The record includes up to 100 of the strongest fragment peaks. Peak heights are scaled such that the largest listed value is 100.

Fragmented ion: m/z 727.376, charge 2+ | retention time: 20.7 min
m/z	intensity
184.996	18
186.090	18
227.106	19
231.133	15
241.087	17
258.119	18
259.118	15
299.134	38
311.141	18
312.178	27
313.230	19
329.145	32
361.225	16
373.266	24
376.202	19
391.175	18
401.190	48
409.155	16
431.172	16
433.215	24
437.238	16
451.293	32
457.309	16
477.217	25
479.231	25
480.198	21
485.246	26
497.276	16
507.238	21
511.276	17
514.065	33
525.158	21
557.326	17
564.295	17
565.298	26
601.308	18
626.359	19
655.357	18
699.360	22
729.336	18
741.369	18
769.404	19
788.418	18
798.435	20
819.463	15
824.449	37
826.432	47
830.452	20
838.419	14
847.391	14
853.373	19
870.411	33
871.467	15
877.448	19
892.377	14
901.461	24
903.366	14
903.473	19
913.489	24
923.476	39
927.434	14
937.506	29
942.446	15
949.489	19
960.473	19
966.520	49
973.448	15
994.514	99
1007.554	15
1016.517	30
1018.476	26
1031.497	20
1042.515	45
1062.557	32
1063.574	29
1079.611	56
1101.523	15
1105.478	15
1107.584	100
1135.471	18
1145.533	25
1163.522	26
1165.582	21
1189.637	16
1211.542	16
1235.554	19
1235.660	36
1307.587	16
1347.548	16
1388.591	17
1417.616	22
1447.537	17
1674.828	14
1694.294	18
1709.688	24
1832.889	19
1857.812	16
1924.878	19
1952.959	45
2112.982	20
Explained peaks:
ion	m/z
y10	1042.515
b3	299.134
b6	655.357
b7	769.404
b8	826.432
b9	923.476
b10	994.514
b11	1107.584
b12	1235.660
y3-H2O	329.145
y9-H2O	937.506
b7-H2O^2+	376.202
a8	798.435
a10	966.520
a11	1079.611
Proposed peptide: [Acetyl]-AANLSRNGPALQEA
Match confidence: 99%
Close rivals: none found
Modifications: acetylation on the N-terminus | Calculated mass: 1452.7321 Da | Share of listed intensity explained: 27% | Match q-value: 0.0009 | From protein: Drebrin-like protein (DBNL, Q9UJU6) | Protein positions: 2-15

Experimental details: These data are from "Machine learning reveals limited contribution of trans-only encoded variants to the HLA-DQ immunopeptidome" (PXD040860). Material from Homo sapiens was analysed. Experimental condition: run type: fraction series; strain: IHW09100; material: HLA-homozygous B lymphoblastoid cells; medium: RPMI with 15% fetal bovine serum and sodium pyruvate; extract: HLA-DQ-bound peptides (SPVL3 antibody affinity eluate); fraction: RP-HPLC fraction 19. There was no protease digestion in this experiment. Recorded on TripleTOF 5600.